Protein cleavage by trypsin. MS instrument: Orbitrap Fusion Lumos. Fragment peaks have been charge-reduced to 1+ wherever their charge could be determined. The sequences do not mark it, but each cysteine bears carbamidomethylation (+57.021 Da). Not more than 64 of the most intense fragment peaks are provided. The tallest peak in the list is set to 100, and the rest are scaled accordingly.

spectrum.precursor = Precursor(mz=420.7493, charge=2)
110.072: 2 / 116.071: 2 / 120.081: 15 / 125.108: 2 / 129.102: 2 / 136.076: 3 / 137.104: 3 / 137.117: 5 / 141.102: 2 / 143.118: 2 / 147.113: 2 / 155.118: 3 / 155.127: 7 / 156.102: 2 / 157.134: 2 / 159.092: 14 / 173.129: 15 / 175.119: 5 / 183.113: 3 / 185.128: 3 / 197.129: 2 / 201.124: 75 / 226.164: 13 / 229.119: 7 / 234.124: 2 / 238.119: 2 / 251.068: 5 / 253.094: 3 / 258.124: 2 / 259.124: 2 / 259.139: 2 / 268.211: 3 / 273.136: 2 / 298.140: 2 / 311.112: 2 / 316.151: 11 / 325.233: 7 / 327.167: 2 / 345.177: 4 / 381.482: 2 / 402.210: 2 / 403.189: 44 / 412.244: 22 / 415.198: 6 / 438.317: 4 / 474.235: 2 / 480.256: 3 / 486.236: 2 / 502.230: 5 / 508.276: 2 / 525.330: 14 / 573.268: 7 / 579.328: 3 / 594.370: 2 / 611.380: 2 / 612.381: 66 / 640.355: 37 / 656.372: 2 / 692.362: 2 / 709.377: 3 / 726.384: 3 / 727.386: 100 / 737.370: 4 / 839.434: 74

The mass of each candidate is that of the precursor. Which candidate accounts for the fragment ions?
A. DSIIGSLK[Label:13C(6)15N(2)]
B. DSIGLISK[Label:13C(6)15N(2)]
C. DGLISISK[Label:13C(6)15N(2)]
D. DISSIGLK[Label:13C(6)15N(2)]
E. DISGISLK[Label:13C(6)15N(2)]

Result: D, DISSIGLK[Label:13C(6)15N(2)].

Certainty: 99%
Annotation:
137.117: y1-H2O
155.127: y1
201.124: a2
229.119: b2
268.211: y2
298.140: b3-H2O
316.151: b3
325.233: y3
345.177: internal SSIG
438.317: y4
594.370: y6-H2O
612.381: y6